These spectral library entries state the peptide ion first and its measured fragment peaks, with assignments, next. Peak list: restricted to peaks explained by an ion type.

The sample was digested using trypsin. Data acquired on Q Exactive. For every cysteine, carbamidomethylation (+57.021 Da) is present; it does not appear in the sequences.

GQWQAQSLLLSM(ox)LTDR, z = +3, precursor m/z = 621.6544
ion at 159.09, 100.0 <W immonium>
ion at 787.44, 65.1 <y7-CH4SO>
ion at 674.35, 57.5 <y6-CH4SO>
ion at 175.12, 39.4 <y1>
ion at 186.09, 29.8 <b2>
ion at 504.28, 28.0 <y4>
ion at 738.35, 21.4 <y6>
ion at 169.06, 19.7 <b2-NH3>
ion at 391.19, 17.0 <y3>
ion at 900.51, 16.6 <y8-CH4SO>
ion at 851.43, 15.2 <y7>
ion at 101.07, 8.7 <Q immonium>
ion at 372.17, 8.5 <b3>
ion at 1100.63, 8.0 <y10-CH4SO>
ion at 290.15, 7.4 <y2>
ion at 587.31, 6.8 <y5-CH4SO>
ion at 651.31, 6.1 <y5>
ion at 386.18, 5.9 <internal WQA>
ion at 104.05, 5.3 <M immonium>
ion at 158.09, 5.1 <a2>
ion at 112.09, 4.3 <R-NH3 immonium>
ion at 287.13, 4.2 <internal AQS>
ion at 273.12, 3.4 <y2-NH3>
P(correct): 99%

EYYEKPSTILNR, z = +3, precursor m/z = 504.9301
ion at 136.08, 100.0 <Y immonium>
ion at 800.47, 57.7 <y7>
ion at 402.25, 33.3 <y3>
ion at 265.12, 23.5 <a2>
ion at 240.13, 17.3 <internal EK-H2O>
ion at 175.12, 13.9 <y1>
ion at 515.33, 12.8 <y4>
ion at 289.16, 9.7 <y2>
ion at 703.41, 9.4 <y6>
ion at 272.14, 7.4 <y2-NH3>
ion at 616.38, 7.3 <y5>
ion at 293.11, 6.9 <b2>
ion at 928.56, 6.6 <y8>
ion at 268.13, 5.6 <internal PST-H2O>
ion at 102.06, 5.2 <a1>
ion at 286.14, 3.0 <internal PST>
ion at 782.46, 3.0 <y7-H2O>
ion at 385.23, 2.7 <y3-NH3>
ion at 185.09, 2.1 <internal PS>
ion at 157.10, 2.0 <internal PS-CO>
ion at 399.22, 2.0 <internal PSTI>
ion at 438.17, 1.8 <b3-H2O>
ion at 167.08, 1.8 <internal PS-H2O>
ion at 258.15, 1.8 <internal EK>
ion at 228.14, 1.7 <internal LN>
ion at 275.10, 1.5 <b2-H2O>
ion at 226.16, 1.4 <internal KP>
P(correct): 99%

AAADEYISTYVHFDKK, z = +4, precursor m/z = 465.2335
ion at 136.08, 100.0 <Y immonium>
ion at 129.10, 27.4 <y1-H2O>
ion at 110.07, 27.2 <H immonium>
ion at 143.08, 23.6 <b2>
ion at 674.37, 21.0 <y5>
ion at 115.09, 17.1 <a2>
ion at 1124.57, 15.1 <y9>
ion at 275.21, 14.6 <y2>
ion at 773.43, 13.2 <y6>
ion at 936.49, 12.6 <y7>
ion at 334.14, 12.0 <internal STY-H2O>
ion at 245.08, 11.6 <internal DE>
ion at 147.11, 11.1 <y1>
ion at 285.14, 10.8 <internal HF>
ion at 130.09, 10.4 <y1-NH3>
ion at 187.07, 10.0 <internal AD>
ion at 316.11, 9.7 <internal ADE>
ion at 537.30, 8.5 <y4>
ion at 265.12, 8.1 <internal TY>
ion at 161.09, 6.9 <internal ST-CO>
ion at 258.11, 6.5 <internal AAD>
ion at 329.15, 6.0 <b4>
ion at 458.19, 5.9 <b5>
ion at 102.06, 5.6 <E immonium>
ion at 528.26, 5.5 <internal HFDK>
ion at 519.28, 5.2 <y8 2+>
ion at 499.23, 4.7 <internal VHFD>
ion at 257.14, 4.7 <internal HF-CO>
ion at 387.15, 4.6 <internal AADE>
ion at 390.23, 4.5 <y3>
ion at 189.09, 4.4 <internal ST>
ion at 293.11, 4.2 <internal EY>
ion at 352.15, 4.1 <internal STY>
ion at 384.20, 3.8 <internal VHF>
ion at 217.08, 3.6 <internal DE-CO>
ion at 257.20, 3.5 <y2-H2O>
ion at 247.11, 3.5 <internal TY-H2O>
ion at 408.14, 3.3 <internal DEY>
ion at 120.08, 3.1 <F immonium>
ion at 244.13, 2.8 <internal DK>
ion at 656.35, 2.6 <y5-H2O>
ion at 159.08, 2.6 <internal AD-CO>
ion at 400.20, 2.6 <internal YVH>
ion at 621.25, 2.5 <b6>
ion at 214.12, 2.4 <b3>
ion at 298.10, 2.4 <internal ADE-H2O>
ion at 479.18, 2.3 <internal ADEY>
ion at 171.08, 2.1 <internal ST-H2O>
ion at 173.13, 1.6 <internal IS-CO>
ion at 430.19, 1.5 <a5>
ion at 101.11, 1.5 <K immonium>
ion at 593.26, 1.4 <a6>
ion at 258.18, 1.3 <y2-NH3>
ion at 201.12, 1.3 <internal IS>
ion at 328.68, 1.1 <y5-H2O 2+>
P(correct): 99%